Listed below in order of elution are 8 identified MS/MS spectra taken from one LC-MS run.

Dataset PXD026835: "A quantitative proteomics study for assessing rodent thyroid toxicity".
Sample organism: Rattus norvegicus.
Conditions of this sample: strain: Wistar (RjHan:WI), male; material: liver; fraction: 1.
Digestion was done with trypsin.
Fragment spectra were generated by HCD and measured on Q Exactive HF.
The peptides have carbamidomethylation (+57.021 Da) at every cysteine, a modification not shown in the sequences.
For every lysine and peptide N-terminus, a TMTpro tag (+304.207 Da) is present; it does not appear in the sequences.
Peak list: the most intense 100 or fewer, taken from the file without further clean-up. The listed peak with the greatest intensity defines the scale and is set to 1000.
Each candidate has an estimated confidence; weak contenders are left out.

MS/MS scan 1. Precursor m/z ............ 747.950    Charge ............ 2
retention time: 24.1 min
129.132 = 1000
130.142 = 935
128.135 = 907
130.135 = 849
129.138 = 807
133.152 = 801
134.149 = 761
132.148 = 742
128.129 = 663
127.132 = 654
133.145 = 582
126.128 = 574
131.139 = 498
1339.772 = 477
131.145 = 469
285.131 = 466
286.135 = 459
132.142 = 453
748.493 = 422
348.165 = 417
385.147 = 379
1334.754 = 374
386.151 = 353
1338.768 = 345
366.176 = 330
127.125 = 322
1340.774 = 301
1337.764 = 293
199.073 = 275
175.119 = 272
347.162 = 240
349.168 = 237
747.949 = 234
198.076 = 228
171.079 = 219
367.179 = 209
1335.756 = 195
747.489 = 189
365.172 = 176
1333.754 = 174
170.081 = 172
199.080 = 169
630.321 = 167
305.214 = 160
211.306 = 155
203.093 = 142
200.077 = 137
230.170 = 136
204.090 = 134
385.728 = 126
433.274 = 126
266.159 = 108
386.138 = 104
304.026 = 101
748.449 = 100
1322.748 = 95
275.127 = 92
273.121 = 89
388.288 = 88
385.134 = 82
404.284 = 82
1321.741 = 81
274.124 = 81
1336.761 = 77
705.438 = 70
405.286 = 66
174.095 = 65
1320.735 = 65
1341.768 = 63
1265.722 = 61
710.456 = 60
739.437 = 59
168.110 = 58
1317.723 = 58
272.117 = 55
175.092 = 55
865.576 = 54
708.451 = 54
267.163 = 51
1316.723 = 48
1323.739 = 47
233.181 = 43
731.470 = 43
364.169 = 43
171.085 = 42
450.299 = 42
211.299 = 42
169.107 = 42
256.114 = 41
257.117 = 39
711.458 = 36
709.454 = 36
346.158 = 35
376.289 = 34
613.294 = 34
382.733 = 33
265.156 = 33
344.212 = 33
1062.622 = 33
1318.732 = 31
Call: QKPQTER
Certainty: 90%
Peak labels: 126.128: tag reporter | 127.125: tag reporter | 127.132: tag reporter | 128.129: tag reporter | 128.135: tag reporter | 129.132: tag reporter | 129.138: tag reporter | 130.135: tag reporter | 130.142: tag reporter | 131.139: tag reporter | 131.145: tag reporter | 132.142: tag reporter | 132.148: tag reporter | 133.145: tag reporter | 133.152: tag reporter | 134.149: tag reporter | 175.119: y1+ | 305.214: cleaved tag | 433.274: b1+ | 613.294: y5-NH3+ | 630.321: y5+ | 739.437: p-NH3++ | 747.949: p++ | 748.449: p++ 13C | 865.576: b2+ | 1062.622: y6+

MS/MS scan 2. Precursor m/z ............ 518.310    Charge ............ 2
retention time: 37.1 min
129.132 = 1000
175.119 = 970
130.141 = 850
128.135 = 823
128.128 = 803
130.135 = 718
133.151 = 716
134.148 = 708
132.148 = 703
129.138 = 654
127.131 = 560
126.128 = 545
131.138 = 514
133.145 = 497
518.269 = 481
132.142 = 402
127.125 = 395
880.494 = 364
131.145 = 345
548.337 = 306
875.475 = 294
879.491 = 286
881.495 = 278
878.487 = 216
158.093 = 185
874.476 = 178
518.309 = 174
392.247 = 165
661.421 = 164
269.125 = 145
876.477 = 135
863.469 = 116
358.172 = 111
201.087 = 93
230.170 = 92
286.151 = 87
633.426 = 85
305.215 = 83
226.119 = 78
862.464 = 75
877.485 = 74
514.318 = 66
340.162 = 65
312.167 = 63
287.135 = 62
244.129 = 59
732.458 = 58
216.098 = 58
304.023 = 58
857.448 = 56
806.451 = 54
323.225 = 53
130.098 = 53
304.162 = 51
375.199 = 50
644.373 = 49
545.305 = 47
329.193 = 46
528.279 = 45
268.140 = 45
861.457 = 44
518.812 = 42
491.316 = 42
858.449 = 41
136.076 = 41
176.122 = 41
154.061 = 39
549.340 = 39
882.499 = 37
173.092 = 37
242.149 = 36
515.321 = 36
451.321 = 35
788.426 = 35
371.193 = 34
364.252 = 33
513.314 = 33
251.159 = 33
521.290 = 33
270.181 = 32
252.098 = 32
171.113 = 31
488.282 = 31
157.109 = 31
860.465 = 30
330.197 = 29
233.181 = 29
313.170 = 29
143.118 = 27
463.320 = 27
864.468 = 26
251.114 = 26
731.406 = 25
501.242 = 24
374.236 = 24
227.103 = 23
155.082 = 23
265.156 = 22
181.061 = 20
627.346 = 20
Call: SVGLAER
Certainty: 99%
Peak labels: 126.128: tag reporter | 127.125: tag reporter | 127.131: tag reporter | 128.128: tag reporter | 128.135: tag reporter | 129.132: tag reporter | 129.138: tag reporter | 130.135: tag reporter | 130.141: tag reporter | 131.138: tag reporter | 131.145: tag reporter | 132.142: tag reporter | 132.148: tag reporter | 133.145: tag reporter | 133.151: tag reporter | 134.148: tag reporter | 157.109: y1-H2O+ | 158.093: y1-NH3+ | 175.119: y1+ | 176.122: y1+ 13C | 242.149: int GLA | 270.181: int VGL | 286.151: y2-H2O+ | 287.135: y2-NH3+ | 304.162: y2+ | 305.215: cleaved tag | 358.172: y3-NH3+ | 364.252: a1+ | 371.193: int GLAE | 375.199: y3+ | 392.247: b1+ | 463.320: a2+ | 488.282: y4+ | 491.316: b2+ | 518.309: p++ | 518.812: p++ 13C | 528.279: y5-NH3+ | 545.305: y5+ | 548.337: b3+ | 549.340: b3+ 13C | 627.346: y6-NH3+ | 633.426: a4+ | 644.373: y6+ | 661.421: b4+ | 732.458: b5+

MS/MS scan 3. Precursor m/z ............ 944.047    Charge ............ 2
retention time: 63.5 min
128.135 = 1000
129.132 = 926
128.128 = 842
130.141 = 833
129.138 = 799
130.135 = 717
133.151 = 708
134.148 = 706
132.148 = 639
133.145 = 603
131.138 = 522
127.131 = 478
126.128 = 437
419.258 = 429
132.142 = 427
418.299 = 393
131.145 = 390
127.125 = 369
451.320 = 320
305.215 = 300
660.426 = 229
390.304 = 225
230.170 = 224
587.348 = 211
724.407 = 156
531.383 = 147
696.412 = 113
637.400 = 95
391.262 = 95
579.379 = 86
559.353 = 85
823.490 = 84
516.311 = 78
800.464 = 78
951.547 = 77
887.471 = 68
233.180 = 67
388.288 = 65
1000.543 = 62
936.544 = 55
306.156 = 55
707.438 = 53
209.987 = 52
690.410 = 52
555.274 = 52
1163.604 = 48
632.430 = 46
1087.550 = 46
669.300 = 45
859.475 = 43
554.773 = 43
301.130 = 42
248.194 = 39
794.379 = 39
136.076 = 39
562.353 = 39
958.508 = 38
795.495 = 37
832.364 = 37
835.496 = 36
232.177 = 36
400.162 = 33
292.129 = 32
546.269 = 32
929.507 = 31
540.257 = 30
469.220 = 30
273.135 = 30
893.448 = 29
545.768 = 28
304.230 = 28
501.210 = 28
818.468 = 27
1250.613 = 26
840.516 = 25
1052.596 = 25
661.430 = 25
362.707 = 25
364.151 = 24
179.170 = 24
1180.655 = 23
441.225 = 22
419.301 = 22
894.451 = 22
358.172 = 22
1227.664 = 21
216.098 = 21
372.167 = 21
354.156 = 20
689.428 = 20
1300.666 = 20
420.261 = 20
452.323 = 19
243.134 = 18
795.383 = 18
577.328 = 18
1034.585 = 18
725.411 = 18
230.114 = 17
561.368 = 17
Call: ILEYQTQQQK
Certainty: 99%
Peak labels: 126.128: tag reporter | 127.125: tag reporter | 127.131: tag reporter | 128.128: tag reporter | 128.135: tag reporter | 129.132: tag reporter | 129.138: tag reporter | 130.135: tag reporter | 130.141: tag reporter | 131.138: tag reporter | 131.145: tag reporter | 132.142: tag reporter | 132.148: tag reporter | 133.145: tag reporter | 133.151: tag reporter | 134.148: tag reporter | 136.076: immonium Y | 305.215: cleaved tag | 358.172: int QTQ | 390.304: a1+ | 418.299: b1+ | 419.301: b1+ 13C | 451.320: y1+ | 452.323: y1+ 13C | 531.383: b2+ | 561.368: y2-H2O+ | 562.353: y2-NH3+ | 579.379: y2+ | 632.430: a3+ | 660.426: b3+ | 661.430: b3+ 13C | 689.428: y3-H2O+ | 690.410: y3-NH3+ | 707.438: y3+ | 795.495: a4+ | 818.468: y4-NH3+ | 823.490: b4+ | 835.496: y4+ | 936.544: y5+ | 951.547: b5+ | 1034.585: b6-H2O+ | 1052.596: b6+ | 1180.655: b7+ | 1227.664: y7+
Likely interfering peptide: NPAHYAEYWK (2+, m/z 944.01): 516.311: b2+ | 587.348: b3+ | 637.400: y2+ | 724.407: b4+ | 800.464: y3+ | 887.471: b5+ | 929.507: y4+ | 958.508: b6+ | 1000.543: y5+ | 1087.550: b7+ | 1163.604: y6+ | 1250.613: b8+ | 1300.666: y7+

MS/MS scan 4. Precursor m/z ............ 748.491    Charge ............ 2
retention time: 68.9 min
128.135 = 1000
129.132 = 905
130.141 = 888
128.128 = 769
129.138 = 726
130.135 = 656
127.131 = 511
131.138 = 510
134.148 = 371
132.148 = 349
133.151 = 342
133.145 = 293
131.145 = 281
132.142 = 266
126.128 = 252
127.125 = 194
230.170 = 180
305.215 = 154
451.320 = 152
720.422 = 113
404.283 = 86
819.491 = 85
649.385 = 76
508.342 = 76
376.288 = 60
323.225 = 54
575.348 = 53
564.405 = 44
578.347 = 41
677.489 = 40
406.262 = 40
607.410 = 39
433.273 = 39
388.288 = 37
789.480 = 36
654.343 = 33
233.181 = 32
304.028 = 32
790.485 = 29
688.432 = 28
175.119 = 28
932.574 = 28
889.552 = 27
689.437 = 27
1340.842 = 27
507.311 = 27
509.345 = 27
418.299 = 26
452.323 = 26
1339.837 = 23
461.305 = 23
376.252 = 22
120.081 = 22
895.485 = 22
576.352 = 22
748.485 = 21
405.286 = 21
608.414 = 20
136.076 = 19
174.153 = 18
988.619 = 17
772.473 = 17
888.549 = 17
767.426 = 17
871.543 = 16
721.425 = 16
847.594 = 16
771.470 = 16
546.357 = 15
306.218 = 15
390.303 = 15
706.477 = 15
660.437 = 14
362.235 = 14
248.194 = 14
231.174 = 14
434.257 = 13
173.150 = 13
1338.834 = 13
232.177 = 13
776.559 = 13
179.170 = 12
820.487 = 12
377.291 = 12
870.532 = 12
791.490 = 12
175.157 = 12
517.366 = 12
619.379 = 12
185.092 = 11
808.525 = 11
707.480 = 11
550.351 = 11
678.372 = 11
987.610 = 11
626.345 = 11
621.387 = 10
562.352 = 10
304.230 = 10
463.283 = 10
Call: TTAAAVILK
Certainty: 99%
Peak labels: 126.128: tag reporter | 127.125: tag reporter | 127.131: tag reporter | 128.128: tag reporter | 128.135: tag reporter | 129.132: tag reporter | 129.138: tag reporter | 130.135: tag reporter | 130.141: tag reporter | 131.138: tag reporter | 131.145: tag reporter | 132.142: tag reporter | 132.148: tag reporter | 133.145: tag reporter | 133.151: tag reporter | 134.148: tag reporter | 305.215: cleaved tag | 306.218: cleaved tag 13C | 406.262: b1+ | 451.320: y1+ | 452.323: y1+ 13C | 507.311: b2+ | 550.351: a3+ | 564.405: y2+ | 578.347: b3+ | 621.387: a4+ | 649.385: b4+ | 677.489: y3+ | 720.422: b5+ | 721.425: b5+ 13C | 748.485: p++ | 776.559: y4+ | 791.490: a6+ | 819.491: b6+ | 820.487: b6+ 13C | 847.594: y5+ | 932.574: b7+

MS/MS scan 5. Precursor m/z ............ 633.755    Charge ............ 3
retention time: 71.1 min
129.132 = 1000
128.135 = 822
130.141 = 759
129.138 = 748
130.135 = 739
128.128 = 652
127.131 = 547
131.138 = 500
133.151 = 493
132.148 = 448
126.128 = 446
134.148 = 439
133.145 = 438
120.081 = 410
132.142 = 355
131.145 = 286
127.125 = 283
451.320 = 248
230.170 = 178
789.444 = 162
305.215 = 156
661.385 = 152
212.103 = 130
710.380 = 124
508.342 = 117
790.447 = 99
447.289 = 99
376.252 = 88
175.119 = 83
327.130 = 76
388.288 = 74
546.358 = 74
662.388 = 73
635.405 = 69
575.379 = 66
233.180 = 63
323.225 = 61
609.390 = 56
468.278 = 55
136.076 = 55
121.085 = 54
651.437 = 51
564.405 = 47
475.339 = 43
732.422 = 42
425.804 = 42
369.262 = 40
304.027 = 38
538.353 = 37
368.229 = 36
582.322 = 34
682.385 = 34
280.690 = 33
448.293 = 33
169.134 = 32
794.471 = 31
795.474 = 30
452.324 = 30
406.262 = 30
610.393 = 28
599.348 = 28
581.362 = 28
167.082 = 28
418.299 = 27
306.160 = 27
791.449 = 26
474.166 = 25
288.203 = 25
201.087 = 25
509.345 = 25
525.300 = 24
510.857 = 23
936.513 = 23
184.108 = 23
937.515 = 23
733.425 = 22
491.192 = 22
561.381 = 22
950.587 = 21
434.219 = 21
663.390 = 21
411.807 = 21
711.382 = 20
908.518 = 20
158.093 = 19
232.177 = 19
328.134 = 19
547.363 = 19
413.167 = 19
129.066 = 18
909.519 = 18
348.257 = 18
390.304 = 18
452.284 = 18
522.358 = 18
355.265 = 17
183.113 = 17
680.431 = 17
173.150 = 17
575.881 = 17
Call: KLVAEVSLK
Certainty: 99%
Peak labels: 126.128: tag reporter | 127.125: tag reporter | 127.131: tag reporter | 128.128: tag reporter | 128.135: tag reporter | 129.132: tag reporter | 129.138: tag reporter | 130.135: tag reporter | 130.141: tag reporter | 131.138: tag reporter | 131.145: tag reporter | 132.142: tag reporter | 132.148: tag reporter | 133.145: tag reporter | 133.151: tag reporter | 134.148: tag reporter | 305.215: cleaved tag | 369.262: b1++ | 425.804: b2++ | 451.320: y1+ | 452.324: y1+ 13C | 475.339: b3++ | 510.857: b4++ | 564.405: y2+ | 575.379: b5++ | 575.881: b5++ 13C | 651.437: y3+ | 950.587: y6+

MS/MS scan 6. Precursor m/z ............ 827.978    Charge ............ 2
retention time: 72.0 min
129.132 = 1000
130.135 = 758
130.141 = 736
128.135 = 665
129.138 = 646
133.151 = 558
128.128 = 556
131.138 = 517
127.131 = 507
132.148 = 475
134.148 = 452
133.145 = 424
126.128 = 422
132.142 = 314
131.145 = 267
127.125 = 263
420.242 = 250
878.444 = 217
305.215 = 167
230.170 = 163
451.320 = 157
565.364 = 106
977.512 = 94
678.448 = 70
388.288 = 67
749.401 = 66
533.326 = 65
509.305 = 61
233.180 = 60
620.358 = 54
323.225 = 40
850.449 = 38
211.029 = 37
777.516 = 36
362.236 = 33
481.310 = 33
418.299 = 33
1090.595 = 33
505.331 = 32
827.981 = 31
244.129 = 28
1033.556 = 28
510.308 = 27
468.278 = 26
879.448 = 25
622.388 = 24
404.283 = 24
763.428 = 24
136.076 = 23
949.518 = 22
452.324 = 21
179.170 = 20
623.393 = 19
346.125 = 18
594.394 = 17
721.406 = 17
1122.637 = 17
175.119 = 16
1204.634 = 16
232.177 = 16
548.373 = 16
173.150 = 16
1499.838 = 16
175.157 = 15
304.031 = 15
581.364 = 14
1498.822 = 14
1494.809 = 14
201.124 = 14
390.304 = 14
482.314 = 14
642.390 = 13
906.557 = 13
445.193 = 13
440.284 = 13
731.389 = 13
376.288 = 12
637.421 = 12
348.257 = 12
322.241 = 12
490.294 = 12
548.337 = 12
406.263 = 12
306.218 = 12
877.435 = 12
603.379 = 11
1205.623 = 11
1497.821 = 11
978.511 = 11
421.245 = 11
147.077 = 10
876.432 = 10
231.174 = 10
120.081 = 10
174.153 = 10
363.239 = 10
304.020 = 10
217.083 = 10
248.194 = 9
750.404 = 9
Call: DISEEVLNK
Certainty: 99%
Peak labels: 126.128: tag reporter | 127.125: tag reporter | 127.131: tag reporter | 128.128: tag reporter | 128.135: tag reporter | 129.132: tag reporter | 129.138: tag reporter | 130.135: tag reporter | 130.141: tag reporter | 131.138: tag reporter | 131.145: tag reporter | 132.142: tag reporter | 132.148: tag reporter | 133.145: tag reporter | 133.151: tag reporter | 134.148: tag reporter | 201.124: int IS | 217.083: int SE | 305.215: cleaved tag | 306.218: cleaved tag 13C | 346.125: int SEE | 420.242: b1+ | 421.245: b1+ 13C | 445.193: int SEEV | 451.320: y1+ | 452.324: y1+ 13C | 505.331: a2+ | 533.326: b2+ | 548.337: y2-NH3+ | 565.364: y2+ | 620.358: b3+ | 678.448: y3+ | 721.406: a4+ | 731.389: b4-H2O+ | 749.401: b4+ | 750.404: b4+ 13C | 777.516: y4+ | 827.981: p++ | 850.449: a5+ | 878.444: b5+ | 879.448: b5+ 13C | 906.557: y5+ | 949.518: a6+ | 977.512: b6+ | 978.511: b6+ 13C | 1090.595: b7+ | 1122.637: y7+ | 1204.634: b8+

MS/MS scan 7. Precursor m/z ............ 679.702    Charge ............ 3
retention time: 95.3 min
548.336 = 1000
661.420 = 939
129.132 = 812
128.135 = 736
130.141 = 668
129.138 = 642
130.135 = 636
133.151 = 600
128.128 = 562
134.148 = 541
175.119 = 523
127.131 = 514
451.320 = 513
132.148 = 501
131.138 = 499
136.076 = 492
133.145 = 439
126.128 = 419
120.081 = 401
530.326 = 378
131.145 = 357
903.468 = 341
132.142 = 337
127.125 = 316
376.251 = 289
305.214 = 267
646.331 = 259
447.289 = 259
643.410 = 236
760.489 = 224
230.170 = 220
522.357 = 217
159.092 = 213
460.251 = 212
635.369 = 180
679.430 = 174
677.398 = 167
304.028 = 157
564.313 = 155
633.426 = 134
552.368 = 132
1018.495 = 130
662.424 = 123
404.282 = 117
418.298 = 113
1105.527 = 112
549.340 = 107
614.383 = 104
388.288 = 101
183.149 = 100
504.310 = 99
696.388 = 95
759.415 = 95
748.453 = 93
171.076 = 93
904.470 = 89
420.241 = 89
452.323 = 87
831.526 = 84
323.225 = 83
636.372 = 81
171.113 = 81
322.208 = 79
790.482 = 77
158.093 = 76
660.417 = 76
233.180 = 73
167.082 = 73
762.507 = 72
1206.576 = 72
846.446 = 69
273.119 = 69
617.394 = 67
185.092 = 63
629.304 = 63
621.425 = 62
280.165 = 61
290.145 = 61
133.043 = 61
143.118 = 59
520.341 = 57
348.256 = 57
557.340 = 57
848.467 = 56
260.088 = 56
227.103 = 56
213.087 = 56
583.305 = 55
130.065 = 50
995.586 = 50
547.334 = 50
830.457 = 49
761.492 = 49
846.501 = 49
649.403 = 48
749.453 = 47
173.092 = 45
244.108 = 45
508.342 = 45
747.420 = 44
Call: AATIVATSDGSLWGLDR
Certainty: 99%
Peak labels: 126.128: tag reporter | 127.125: tag reporter | 127.131: tag reporter | 128.128: tag reporter | 128.135: tag reporter | 129.132: tag reporter | 129.138: tag reporter | 130.135: tag reporter | 130.141: tag reporter | 131.138: tag reporter | 131.145: tag reporter | 132.142: tag reporter | 132.148: tag reporter | 133.145: tag reporter | 133.151: tag reporter | 134.148: tag reporter | 143.118: int VA-CO | 158.093: y1-NH3+ | 159.092: immonium W | 171.113: int VA | 173.092: int AT | 175.119: y1+ | 244.108: int WG | 260.088: int SDG | 273.119: y2-NH3+ | 290.145: y2+ | 305.214: cleaved tag | 348.256: a1+ | 376.251: b1+ | 447.289: b2+ | 460.251: y4+ | 520.341: a3+ | 530.326: b3-H2O+ | 548.336: b3+ | 549.340: b3+ 13C | 629.304: y5-NH3+ | 633.426: a4+ | 643.410: b4-H2O+ | 646.331: y5+ | 661.420: b4+ | 662.424: b4+ 13C | 759.415: y6+ | 760.489: b5+ | 761.492: b5+ 13C | 831.526: b6+ | 846.446: y7+ | 903.468: y8+ | 904.470: y8+ 13C | 1018.495: y9+ | 1105.527: y10+ | 1206.576: y11+

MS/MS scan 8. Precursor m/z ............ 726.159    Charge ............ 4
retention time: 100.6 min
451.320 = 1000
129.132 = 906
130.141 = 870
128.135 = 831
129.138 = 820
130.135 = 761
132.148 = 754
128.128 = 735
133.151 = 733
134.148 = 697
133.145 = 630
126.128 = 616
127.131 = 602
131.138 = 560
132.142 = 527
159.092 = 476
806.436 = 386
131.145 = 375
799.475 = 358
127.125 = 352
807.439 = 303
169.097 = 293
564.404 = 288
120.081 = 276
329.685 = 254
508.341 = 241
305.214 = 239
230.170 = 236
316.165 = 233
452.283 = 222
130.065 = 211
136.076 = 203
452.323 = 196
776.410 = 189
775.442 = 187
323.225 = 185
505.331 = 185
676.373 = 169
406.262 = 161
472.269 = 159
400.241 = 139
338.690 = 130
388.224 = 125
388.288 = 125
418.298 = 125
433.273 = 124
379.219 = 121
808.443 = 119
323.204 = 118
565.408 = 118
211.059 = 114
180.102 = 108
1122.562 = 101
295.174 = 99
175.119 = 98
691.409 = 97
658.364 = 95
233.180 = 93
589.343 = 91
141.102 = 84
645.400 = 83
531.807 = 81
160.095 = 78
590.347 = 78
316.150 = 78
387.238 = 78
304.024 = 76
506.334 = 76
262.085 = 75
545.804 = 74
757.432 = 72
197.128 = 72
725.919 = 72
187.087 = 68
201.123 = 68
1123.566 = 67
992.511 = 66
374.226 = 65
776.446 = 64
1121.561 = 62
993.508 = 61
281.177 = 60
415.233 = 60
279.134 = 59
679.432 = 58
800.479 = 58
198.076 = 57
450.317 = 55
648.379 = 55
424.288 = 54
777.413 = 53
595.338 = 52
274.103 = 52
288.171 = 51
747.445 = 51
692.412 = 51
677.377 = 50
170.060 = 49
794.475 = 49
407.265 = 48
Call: FHSVPAFVLASDLTVDVPGHGK
Certainty: 99%
Peak labels: 120.081: immonium F | 126.128: tag reporter | 127.125: tag reporter | 127.131: tag reporter | 128.128: tag reporter | 128.135: tag reporter | 129.132: tag reporter | 129.138: tag reporter | 130.135: tag reporter | 130.141: tag reporter | 131.138: tag reporter | 131.145: tag reporter | 132.142: tag reporter | 132.148: tag reporter | 133.145: tag reporter | 133.151: tag reporter | 134.148: tag reporter | 274.103: int ASD | 295.174: b2++ | 305.214: cleaved tag | 316.150: int SDL | 316.165: int PAF | 323.204: y3++ | 329.685: b3-H2O++ | 338.690: b3++ | 379.219: b4-H2O++ | 388.224: b4++ | 400.241: y5++ | 415.233: int VPAF | 424.288: a1+ | 451.320: y1+ | 452.283: b1+ | 452.323: y1+ 13C | 472.269: b6++ | 508.341: y2+ | 545.804: b7++ | 589.343: b2+ | 595.338: b8++ | 645.400: y3+ | 648.379: a3+ | 658.364: b3-H2O+ | 676.373: b3+ | 677.377: b3+ 13C | 747.445: a4+ | 757.432: b4-H2O+ | 775.442: b4+ | 776.446: b4+ 13C | 799.475: y5+ | 800.479: y5+ 13C